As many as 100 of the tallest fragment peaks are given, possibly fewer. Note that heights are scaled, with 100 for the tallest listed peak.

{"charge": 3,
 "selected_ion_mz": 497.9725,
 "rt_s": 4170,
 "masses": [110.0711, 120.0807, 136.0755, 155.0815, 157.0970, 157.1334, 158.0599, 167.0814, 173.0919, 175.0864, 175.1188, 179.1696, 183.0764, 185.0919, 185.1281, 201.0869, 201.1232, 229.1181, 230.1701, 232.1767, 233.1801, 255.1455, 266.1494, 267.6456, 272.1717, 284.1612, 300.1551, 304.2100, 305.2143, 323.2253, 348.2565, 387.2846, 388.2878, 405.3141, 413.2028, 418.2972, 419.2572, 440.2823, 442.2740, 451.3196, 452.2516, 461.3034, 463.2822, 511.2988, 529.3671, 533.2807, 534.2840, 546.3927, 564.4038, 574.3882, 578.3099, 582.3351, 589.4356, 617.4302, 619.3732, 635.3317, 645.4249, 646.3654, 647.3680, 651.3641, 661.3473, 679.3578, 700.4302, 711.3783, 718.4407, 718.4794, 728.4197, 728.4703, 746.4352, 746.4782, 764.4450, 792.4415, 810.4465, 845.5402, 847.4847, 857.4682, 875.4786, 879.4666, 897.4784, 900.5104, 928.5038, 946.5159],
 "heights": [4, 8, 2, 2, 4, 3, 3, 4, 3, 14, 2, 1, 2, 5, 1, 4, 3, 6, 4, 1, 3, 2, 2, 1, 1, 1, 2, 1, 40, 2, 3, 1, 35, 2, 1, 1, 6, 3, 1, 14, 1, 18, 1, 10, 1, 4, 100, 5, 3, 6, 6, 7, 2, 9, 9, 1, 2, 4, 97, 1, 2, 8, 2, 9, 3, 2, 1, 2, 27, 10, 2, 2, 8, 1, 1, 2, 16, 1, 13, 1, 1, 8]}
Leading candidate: unassigned
Observed mass: 1490.896 Da

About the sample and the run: The sample is from Rattus norvegicus. Sample conditions: material: hippocampus; time: aged (70 weeks old at start); tmt mix: ethanol gavage and water gavage rats; fraction: 2. The enzyme used for digestion was trypsin. Instrument = Q Exactive HF.